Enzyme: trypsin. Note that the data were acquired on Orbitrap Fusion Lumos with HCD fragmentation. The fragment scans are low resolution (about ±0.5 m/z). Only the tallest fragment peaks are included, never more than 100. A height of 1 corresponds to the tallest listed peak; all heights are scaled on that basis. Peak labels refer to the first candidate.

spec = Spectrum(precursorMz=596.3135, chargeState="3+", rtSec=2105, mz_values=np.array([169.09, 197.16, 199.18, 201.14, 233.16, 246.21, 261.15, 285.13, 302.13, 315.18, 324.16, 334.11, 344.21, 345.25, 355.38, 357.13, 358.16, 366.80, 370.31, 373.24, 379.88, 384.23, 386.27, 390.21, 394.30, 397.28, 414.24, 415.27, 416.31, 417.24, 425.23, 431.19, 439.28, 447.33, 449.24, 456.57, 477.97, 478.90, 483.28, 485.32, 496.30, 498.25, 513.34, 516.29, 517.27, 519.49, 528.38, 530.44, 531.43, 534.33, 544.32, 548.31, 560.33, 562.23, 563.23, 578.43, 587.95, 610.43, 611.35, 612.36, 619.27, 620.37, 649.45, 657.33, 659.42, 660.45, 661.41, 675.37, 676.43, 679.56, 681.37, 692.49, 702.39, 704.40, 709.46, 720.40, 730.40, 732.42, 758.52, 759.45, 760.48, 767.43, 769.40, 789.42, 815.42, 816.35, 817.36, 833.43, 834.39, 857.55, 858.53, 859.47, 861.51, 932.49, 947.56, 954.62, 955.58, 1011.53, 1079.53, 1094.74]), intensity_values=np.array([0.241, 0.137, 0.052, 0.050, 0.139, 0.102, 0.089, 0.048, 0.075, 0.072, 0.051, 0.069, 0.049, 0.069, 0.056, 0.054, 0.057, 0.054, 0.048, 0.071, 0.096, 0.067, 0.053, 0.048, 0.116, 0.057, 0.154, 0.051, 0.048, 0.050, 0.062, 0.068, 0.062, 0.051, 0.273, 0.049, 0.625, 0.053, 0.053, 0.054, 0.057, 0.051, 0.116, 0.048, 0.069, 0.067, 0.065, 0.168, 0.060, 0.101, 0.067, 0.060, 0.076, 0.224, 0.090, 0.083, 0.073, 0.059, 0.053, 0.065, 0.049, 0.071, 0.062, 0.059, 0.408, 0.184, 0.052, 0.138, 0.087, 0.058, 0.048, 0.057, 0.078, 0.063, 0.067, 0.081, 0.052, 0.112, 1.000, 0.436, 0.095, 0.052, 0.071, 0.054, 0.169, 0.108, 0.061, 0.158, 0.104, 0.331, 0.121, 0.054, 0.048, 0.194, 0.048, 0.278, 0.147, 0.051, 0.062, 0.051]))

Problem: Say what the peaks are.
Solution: 246.21 y2 +VK, 345.25 y3 +V, 530.44 y5 +NA, 659.42 y6 +E, 758.52 y7 +V, 379.88 y7²⁺, 857.55 y8 +V, 954.62 y9 +P, 477.97 y9²⁺, 528.38 y10²⁺ +T, 302.13 b3 +DGE, 449.24 b4 +M[+15.9949], 562.23 b5 +I, 675.37 b6 +I, 732.42 b7 +G, 833.43 b8 +T, 513.34 y5-NH3, 431.19 b4-H2O, 657.33 b6-H2O, 815.42 b8-H2O, 1011.53 b10-H2O, 534.33 a5, 531.43 y5 iso1, 563.23 b5 iso1, 660.45 y6 iso1, 759.45 y7 iso1, 816.35 b8-H2O iso1, 834.39 b8 iso1, 858.53 y8 iso1, 955.58 y9 iso1

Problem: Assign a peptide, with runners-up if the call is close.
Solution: {"DGEM[+15.9949]IIGTPVVENAVVK": "secure"}